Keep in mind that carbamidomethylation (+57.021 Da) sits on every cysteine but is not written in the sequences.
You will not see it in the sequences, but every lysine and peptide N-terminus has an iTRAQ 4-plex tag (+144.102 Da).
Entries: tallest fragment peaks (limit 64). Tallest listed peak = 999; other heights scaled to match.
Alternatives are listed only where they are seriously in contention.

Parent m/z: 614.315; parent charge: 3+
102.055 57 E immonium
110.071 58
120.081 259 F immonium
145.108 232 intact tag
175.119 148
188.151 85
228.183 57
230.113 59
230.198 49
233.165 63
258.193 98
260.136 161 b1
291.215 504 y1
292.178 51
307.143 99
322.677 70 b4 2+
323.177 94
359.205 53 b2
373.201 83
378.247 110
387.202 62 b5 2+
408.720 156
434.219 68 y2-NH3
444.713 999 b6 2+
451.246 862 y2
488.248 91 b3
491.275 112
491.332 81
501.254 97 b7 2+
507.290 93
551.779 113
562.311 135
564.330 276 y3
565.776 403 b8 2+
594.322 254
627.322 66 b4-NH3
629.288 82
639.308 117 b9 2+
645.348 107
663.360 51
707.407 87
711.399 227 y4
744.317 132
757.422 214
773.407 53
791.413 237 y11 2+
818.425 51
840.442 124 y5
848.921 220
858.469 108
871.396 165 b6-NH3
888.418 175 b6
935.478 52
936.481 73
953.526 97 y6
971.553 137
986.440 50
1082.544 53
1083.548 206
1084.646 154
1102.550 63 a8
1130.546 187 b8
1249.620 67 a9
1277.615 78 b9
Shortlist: {"DVEREDIEFICK": "99%"}
Calculated mass: 1839.9280 Da; Bond coverage: 11 of 11; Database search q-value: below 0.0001; Source protein: T-complex protein 1 subunit delta (Cct4, P80315); Precursor neutral mass: 1839.923 Da; Order taken from the database: none

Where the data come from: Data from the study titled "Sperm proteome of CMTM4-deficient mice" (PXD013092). The sample was obtained from Mus musculus. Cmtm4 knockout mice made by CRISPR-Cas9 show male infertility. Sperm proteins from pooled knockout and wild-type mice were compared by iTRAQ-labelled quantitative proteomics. Experimental condition: material: sperm; itraq mix: Cmtm4 knockout and wild type. enzyme=trypsin. Which instrument? Q Exactive.